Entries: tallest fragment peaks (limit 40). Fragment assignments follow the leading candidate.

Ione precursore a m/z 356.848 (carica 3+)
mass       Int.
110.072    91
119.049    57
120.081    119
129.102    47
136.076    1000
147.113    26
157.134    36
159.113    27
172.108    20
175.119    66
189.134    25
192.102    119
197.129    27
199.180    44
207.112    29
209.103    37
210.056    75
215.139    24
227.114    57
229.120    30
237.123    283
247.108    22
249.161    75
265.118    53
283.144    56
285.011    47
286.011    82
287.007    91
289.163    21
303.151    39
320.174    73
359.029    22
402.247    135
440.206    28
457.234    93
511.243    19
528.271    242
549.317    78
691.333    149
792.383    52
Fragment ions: 189.134 y1 +R(me) | 320.174 y2 +M | 457.234 y3 +H | 229.120 y3++ | 528.271 y4 +A | 691.333 y5 +Y | 792.383 y6 +T | 172.108 y1-NH3 | 303.151 y2-NH3 | 440.206 y3-NH3 | 511.243 y4-NH3 | 249.161 a2 | 209.103 AH internal | 237.123 YT-CO internal | 247.108 YT-H2O internal | 265.118 YT internal | 110.072 H immonium | 136.076 Y immonium
Peptide: LYTYAHMR(me) (confidence 90%)
Calculated mass: 1067.5222 Da; Matched intensity: 64%; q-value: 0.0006; Observed mass: 1067.522 Da

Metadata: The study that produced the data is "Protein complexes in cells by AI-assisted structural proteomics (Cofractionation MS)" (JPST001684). The analysed material came from Bacillus subtilis subsp. subtilis str. 168. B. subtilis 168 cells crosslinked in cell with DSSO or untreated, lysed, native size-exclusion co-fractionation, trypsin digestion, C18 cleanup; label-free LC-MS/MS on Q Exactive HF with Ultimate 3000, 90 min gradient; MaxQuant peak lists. Sample conditions: strain: 168. Protein digestion was performed with trypsin.